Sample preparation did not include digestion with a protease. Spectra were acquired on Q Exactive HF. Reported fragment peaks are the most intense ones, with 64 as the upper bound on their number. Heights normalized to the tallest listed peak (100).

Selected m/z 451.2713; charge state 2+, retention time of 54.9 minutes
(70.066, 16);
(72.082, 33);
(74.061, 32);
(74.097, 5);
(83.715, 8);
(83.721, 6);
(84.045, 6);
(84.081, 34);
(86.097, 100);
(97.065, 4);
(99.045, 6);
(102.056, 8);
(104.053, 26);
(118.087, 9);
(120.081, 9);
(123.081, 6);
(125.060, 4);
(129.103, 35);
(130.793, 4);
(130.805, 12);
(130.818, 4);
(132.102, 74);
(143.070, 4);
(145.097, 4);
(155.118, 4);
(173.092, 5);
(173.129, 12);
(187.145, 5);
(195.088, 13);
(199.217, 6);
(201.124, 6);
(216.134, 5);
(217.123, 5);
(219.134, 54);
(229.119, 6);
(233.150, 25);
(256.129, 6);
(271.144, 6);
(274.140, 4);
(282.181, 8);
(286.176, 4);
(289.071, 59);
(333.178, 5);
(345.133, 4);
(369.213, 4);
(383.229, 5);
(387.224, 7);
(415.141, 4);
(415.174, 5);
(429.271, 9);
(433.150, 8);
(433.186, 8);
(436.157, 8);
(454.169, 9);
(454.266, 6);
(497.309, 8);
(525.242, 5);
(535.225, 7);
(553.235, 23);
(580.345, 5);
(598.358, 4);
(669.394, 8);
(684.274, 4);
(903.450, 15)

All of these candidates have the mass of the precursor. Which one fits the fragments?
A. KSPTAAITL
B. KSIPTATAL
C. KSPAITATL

C, KSPAITATL.

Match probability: 0.99
Fragment matches: imm(L/I) at 86.097, y1 at 132.102, imm(K-NH3) at 84.081, imm(T) at 74.061, y2 at 233.150, imm(P) at 70.066, PAI internal at 282.181, b7 at 669.394, b5 at 497.309, y4-H2O at 387.224, SPA internal at 256.129, PAITA internal at 454.266, b6-H2O at 580.345, b2 at 216.134, PAIT internal at 383.229, TAT internal at 274.140, y3-H2O at 286.176, SPAI internal at 369.213, b6 at 598.358